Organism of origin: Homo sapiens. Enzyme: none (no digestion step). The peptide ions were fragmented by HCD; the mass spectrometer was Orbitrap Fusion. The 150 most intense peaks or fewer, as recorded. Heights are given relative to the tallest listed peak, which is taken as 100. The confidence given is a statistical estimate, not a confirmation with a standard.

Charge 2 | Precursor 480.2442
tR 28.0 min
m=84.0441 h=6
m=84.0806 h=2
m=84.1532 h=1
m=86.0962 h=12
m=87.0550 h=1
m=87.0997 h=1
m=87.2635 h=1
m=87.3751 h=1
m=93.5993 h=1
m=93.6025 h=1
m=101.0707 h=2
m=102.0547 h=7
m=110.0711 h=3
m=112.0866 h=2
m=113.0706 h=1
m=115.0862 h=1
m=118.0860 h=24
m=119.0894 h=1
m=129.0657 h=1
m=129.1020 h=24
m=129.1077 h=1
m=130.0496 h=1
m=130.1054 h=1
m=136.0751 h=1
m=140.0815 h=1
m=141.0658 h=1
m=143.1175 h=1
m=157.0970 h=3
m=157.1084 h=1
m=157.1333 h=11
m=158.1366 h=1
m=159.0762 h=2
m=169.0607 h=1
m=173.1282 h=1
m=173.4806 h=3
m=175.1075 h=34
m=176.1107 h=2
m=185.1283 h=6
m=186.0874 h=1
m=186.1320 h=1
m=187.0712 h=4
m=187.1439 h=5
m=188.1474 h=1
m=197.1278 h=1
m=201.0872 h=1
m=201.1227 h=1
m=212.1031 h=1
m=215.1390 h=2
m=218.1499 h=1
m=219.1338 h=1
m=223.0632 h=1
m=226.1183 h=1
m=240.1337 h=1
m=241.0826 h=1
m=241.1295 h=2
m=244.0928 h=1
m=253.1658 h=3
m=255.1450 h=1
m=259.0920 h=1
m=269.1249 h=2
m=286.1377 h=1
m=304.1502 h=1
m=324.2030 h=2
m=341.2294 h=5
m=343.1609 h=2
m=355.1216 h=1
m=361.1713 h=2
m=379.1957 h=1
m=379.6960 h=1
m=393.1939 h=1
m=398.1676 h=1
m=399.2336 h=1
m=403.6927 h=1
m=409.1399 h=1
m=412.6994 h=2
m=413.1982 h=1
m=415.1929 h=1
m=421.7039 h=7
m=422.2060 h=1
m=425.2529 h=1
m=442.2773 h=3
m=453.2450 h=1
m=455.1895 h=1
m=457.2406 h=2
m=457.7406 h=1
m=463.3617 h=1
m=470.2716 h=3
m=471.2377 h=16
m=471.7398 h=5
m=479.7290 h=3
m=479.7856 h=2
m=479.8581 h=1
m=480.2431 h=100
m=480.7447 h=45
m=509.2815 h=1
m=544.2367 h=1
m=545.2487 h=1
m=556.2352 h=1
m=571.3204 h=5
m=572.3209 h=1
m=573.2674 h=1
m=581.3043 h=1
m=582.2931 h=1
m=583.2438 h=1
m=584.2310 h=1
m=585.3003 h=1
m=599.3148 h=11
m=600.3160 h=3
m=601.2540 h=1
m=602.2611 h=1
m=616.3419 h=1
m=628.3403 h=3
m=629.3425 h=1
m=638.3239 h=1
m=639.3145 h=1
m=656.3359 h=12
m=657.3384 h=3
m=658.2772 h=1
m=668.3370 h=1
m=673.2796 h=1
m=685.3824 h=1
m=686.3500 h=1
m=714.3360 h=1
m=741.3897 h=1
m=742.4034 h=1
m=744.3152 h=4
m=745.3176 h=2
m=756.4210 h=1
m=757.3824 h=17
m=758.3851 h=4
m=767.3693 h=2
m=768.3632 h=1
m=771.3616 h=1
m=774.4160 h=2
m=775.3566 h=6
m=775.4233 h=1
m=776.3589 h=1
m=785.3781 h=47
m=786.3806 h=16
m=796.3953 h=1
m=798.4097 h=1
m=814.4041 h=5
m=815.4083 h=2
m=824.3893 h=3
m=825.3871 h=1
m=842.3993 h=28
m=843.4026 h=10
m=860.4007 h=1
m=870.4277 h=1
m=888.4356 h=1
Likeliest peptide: ALREEGEGV [very strong]
Monoisotopic mass: 958.4720 Da; Mass error: +2.0 ppm; Backbone bonds with an ion: 8 of 8; From protein: Melanoma-associated antigen 11 (MAGEA11, P43364); Species: Homo sapiens; Observed mass: 958.474 Da
Fragment ions: {"118.0860": "y1", "175.1075": "y2", "304.1502": "y3", "361.1713": "y4", "775.3566": "y7", "888.4356": "y8", "185.1283": "b2", "341.2294": "b3", "470.2716": "b4", "599.3148": "b5", "656.3359": "b6", "785.3781": "b7", "393.1939": "b7^2+", "842.3993": "b8", "421.7039": "b8^2+", "157.0970": "y2-H2O", "286.1377": "y3-H2O", "343.1609": "y4-H2O", "870.4277": "y8-H2O", "324.2030": "b3-NH3", "453.2450": "b4-NH3", "581.3043": "b5-H2O", "582.2931": "b5-NH3", "638.3239": "b6-H2O", "639.3145": "b6-NH3", "767.3693": "b7-H2O", "824.3893": "b8-H2O", "412.6994": "b8-H2O^2+", "157.1333": "a2", "442.2773": "a4", "571.3204": "a5", "628.3403": "a6", "757.3824": "a7", "814.4041": "a8", "471.2377": "parent-H2O^2+", "480.2431": "parent^2+", "159.0762": "int(EG-CO)", "169.0607": "int(EG-H2O)", "187.0712": "int(EG)", "241.0826": "int(EE-H2O)", "244.0928": "int(GEG)", "259.0920": "int(EE)", "399.2336": "int(LRE)", "415.1929": "int(REE)", "84.0441": "imm(E-H2O)", "86.0962": "imm(L/I)", "102.0547": "imm(E)", "112.0866": "imm(R-NH3)", "87.0997": "imm(L/I) 13C", "119.0894": "y1 13C", "158.1366": "a2 13C", "176.1107": "y2 13C", "186.1320": "b2 13C", "413.1982": "b8-H2O^2+ 13C", "422.2060": "b8^2+ 13C", "471.7398": "parent-H2O^2+ 13C", "480.7447": "parent^2+ 13C", "572.3209": "a5 13C", "600.3160": "b5 13C", "629.3425": "a6 13C", "657.3384": "b6 13C", "758.3851": "a7 13C", "776.3589": "y7 13C", "786.3806": "b7 13C", "815.4083": "a8 13C", "825.3871": "b8-H2O 13C", "843.4026": "b8 13C"}